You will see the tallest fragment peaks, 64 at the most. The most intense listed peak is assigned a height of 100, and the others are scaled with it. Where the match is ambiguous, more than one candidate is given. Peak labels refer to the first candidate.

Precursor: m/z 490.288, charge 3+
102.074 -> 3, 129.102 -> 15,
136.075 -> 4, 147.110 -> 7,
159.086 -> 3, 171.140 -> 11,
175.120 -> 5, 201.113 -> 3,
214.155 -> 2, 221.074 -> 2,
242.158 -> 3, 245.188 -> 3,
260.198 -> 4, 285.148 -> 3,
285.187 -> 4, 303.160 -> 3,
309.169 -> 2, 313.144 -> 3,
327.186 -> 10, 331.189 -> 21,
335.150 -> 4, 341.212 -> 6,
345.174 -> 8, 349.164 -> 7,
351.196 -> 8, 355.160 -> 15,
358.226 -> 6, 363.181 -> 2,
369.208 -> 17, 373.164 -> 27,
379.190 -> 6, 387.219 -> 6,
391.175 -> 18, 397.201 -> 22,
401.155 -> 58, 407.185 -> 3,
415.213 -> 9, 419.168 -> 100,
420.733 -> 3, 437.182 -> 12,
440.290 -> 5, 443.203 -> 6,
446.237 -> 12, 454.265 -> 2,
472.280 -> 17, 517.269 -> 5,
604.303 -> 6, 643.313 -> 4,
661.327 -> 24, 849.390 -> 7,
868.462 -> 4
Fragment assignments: y1 +R (175.120), y4 +N[+0.9840]GV (446.237), y5 +A (517.269), y6 +S (604.303), y7 +G (661.327), b4 (440.290), y7-18 (643.313), y8-17^2+ (379.190)
Potential peptides: {"VVQLIAAIGSAN[+0.9840]GVR": "strong"}
Elemental formula: C64H113N19O20 | Bonds covered: 6 of 14 | Residues the ladder does not order: V1-L4, I5-I8, N12-V14

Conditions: Digest: trypsin.